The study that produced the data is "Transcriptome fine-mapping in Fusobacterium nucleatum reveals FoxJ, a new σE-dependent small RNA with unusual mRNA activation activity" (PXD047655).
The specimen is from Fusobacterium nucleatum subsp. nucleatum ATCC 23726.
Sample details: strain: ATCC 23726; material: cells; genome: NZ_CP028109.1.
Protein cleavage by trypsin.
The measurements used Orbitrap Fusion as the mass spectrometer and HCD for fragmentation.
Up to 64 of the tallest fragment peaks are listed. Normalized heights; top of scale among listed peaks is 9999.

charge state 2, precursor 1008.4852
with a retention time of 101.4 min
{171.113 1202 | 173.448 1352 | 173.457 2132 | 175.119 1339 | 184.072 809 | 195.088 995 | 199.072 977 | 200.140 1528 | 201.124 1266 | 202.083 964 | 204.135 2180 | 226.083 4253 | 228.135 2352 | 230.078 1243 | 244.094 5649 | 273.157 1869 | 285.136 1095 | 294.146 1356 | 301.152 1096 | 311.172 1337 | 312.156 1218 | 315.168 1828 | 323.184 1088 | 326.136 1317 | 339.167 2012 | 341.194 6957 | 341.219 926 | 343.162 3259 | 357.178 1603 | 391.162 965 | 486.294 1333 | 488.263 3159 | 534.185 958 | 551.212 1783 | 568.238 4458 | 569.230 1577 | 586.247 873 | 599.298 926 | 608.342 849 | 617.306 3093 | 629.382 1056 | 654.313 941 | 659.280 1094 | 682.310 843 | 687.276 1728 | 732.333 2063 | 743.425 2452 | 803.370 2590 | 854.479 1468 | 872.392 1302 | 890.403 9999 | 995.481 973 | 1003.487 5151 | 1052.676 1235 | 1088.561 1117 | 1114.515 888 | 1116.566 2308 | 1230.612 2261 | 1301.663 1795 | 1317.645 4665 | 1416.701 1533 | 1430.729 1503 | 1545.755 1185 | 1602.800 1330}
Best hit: ENLNDLSNLISADEFHGK 0.99
Theoretical neutral mass: 2014.9596 Da; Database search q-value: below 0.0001; Organism: Fusobacterium nucleatum; Neutral mass: 2014.956 Da; Order taken from the database: E1-N2, G17-K18
Labelled peaks:
{171.113 1202 (unassigned) | 173.448 1352 (unassigned) | 173.457 2132 (unassigned) | 175.119 1339 (unassigned) | 184.072 809 (int SN-H2O) | 195.088 995 (int HG) | 199.072 977 (unassigned) | 200.140 1528 (int NL-CO) | 201.124 1266 (int LS) | 202.083 964 (int SN) | 204.135 2180 (y2) | 226.083 4253 (b2-H2O) | 228.135 2352 (int NL) | 230.078 1243 (int ND) | 244.094 5649 (b2) | 273.157 1869 (unassigned) | 285.136 1095 (int FH) | 294.146 1356 (unassigned) | 301.152 1096 (unassigned) | 311.172 1337 (unassigned) | 312.156 1218 (unassigned) | 315.168 1828 (int LSN) | 323.184 1088 (y3-H2O) | 326.136 1317 (unassigned) | 339.167 2012 (b3-H2O) | 341.194 6957 (y3) | 341.219 926 (int NLI) | 343.162 3259 (int LND) | 357.178 1603 (b3) | 391.162 965 (unassigned) | 486.294 1333 (unassigned) | 488.263 3159 (y4) | 534.185 958 (unassigned) | 551.212 1783 (unassigned) | 568.238 4458 (b5-H2O) | 569.230 1577 (unassigned) | 586.247 873 (b5) | 599.298 926 (y5-H2O) | 608.342 849 (unassigned) | 617.306 3093 (y5) | 629.382 1056 (unassigned) | 654.313 941 (unassigned) | 659.280 1094 (unassigned) | 682.310 843 (b6-NH3) | 687.276 1728 (unassigned) | 732.333 2063 (y6) | 743.425 2452 (unassigned) | 803.370 2590 (y7) | 854.479 1468 (unassigned) | 872.392 1302 (y8-H2O) | 890.403 9999 (y8) | 995.481 973 (b9-H2O) | 1003.487 5151 (y9) | 1052.676 1235 (unassigned) | 1088.561 1117 (unassigned) | 1114.515 888 (unassigned) | 1116.566 2308 (y10) | 1230.612 2261 (y11) | 1301.663 1795 (unassigned) | 1317.645 4665 (y12) | 1416.701 1533 (unassigned) | 1430.729 1503 (y13) | 1545.755 1185 (y14) | 1602.800 1330 (unassigned)}